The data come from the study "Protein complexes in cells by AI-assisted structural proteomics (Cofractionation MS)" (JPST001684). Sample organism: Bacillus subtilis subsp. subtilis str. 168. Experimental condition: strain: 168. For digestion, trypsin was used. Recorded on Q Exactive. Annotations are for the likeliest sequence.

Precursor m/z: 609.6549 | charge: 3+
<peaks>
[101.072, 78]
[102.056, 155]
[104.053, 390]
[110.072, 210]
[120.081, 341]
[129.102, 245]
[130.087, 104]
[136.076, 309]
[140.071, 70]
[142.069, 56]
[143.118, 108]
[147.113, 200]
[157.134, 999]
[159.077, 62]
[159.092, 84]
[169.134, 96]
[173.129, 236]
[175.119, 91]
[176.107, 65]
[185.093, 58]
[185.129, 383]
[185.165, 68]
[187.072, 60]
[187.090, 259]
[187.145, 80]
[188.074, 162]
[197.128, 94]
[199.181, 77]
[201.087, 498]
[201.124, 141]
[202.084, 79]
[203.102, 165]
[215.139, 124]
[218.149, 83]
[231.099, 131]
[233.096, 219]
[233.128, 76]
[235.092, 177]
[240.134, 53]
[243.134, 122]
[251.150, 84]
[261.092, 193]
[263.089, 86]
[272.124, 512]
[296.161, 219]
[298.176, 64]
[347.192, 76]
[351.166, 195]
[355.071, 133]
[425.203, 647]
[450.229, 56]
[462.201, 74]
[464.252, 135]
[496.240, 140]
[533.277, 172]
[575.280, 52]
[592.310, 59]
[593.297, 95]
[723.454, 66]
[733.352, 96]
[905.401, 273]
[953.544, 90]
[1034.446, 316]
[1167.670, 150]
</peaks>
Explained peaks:
y1	147.113
y7	723.454
y9	953.544
y11	1167.670
b2	263.089
y1-H2O	129.102
y1-NH3	130.087
a2	235.092
imm(E)	102.056
imm(M)	104.053
imm(H)	110.072
Match: MMSNPVTITEAAALHIK - 90%
Chemical formula: C79H135N21O24S2
Share of listed intensity explained: 17%
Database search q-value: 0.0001
Order taken from the database: S3-V6, T7-I8, T9-E10, A11-I16